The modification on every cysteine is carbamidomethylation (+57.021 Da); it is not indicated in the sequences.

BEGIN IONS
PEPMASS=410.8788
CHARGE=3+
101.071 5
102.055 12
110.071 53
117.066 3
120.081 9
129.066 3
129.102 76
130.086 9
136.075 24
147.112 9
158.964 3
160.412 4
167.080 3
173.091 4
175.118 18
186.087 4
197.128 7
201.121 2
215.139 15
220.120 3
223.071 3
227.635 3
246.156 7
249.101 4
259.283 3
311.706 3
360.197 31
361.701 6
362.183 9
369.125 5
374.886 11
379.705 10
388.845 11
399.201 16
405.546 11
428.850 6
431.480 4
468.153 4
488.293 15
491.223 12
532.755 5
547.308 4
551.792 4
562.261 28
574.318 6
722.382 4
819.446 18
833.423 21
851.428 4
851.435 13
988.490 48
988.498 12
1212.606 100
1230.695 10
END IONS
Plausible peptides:
#1 ELHEAYKNAR [near certain, 99%]
Modified residues: none
Elemental formula: C53H83N17O17
Theoretical neutral mass: 1229.6153 Da
Explained intensity: 39%
Bond coverage: 7 of 9
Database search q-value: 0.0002
Order taken from the database: E1-L2, A5-Y6
Annotation: 102.055 = a1, 110.071 = immonium H, 136.075 = immonium Y, 175.118 = y1, 215.139 = a2, 246.156 = y2, 360.197 = y3, 361.701 = y6 2+, 362.183 = b3-H2O, 488.293 = y4, 491.223 = b4-H2O, 562.261 = b5-H2O, 722.382 = y6, 833.423 = y7-H2O, 851.435 = y7, 988.498 = y8

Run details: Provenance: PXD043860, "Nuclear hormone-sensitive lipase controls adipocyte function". Sample from Homo sapiens. The proteins had been digested by trypsin. These spectra were measured on Q Exactive. Multiply charged fragments may be listed at their singly charged m/z, since the data were charge-deconvoluted.